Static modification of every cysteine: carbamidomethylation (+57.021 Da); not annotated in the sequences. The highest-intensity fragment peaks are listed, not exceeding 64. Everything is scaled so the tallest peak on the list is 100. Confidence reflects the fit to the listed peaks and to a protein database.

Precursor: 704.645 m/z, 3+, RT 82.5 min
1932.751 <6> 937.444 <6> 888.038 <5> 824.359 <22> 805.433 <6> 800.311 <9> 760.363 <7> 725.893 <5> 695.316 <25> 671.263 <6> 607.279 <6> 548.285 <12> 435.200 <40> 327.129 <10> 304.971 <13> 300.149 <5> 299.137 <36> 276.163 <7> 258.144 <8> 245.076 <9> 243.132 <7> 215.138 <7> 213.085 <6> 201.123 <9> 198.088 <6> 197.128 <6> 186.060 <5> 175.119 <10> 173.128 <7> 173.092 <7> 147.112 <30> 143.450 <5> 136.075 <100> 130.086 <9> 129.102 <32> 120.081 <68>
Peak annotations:
| m/z | ion |
|---|---|
| 147.112 | y1 |
| 435.200 | y3 |
| 548.285 | y4 |
| 695.316 | y5 |
| 824.359 | y6 |
| 937.444 | y7 |
| 327.129 | b2 |
| 671.263 | b6 |
| 129.102 | y1-H2O |
| 130.086 | y1-NH3 |
| 258.144 | y2-NH3 |
| 760.363 | y6-CH4SO |
| 299.137 | a2 |
| 215.138 | internal EL-CO |
| 243.132 | internal EL |
| 245.076 | internal DE |
| 120.081 | imm. F |
| 136.075 | imm. Y |
Ranking:
1. YYGGTEFIDELEM(+15.99)LCQK - 99%
PTMs: oxidation on M13 | Formula: C93H138N20O32S2 | Explained intensity: 78% | Precursor neutral mass: 2110.913 Da | Order not shown by the fragments: G3-E6, F7-E10, C15-Q16

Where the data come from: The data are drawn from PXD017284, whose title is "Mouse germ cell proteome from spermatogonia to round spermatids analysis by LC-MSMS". Source species: Mus musculus. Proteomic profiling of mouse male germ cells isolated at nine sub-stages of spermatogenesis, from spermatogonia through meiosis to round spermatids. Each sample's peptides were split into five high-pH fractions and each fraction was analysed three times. Sample details: material: male germ cells; fraction: fraction 1. The protein sample was treated with trypsin for digestion. The peptide ions were fragmented by HCD; the mass spectrometer was Q Exactive HF.